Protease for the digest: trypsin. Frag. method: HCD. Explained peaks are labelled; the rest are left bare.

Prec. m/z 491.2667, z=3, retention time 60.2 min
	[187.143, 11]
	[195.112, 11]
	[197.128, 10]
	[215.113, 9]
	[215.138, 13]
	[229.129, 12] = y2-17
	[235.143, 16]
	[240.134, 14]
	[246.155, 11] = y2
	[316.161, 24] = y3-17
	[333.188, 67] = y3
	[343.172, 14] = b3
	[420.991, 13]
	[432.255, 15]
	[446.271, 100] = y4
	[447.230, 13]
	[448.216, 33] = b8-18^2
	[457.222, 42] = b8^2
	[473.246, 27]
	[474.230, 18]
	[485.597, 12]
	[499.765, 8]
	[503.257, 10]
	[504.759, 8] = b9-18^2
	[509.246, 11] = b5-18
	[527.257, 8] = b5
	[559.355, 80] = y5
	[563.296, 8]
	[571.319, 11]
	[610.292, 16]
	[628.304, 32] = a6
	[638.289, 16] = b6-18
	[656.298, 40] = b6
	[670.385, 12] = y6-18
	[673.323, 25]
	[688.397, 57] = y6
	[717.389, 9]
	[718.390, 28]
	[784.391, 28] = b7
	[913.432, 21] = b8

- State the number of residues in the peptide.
  Residue count: 13.

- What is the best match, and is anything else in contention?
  {"EGRPSEKEILSAR": 0.99}

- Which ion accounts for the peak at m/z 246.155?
  The annotation at m/z 246.155 is y2, which stands for the last 2 residues (AR), charge 1+.

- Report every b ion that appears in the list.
  b3, b5, b6, b7 and b8.

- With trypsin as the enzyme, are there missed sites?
  The count is 1, after K7.

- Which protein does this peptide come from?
  Polyribonucleotide nucleotidyltransferase (pnp, Q8KBY3), residues 81 to 93.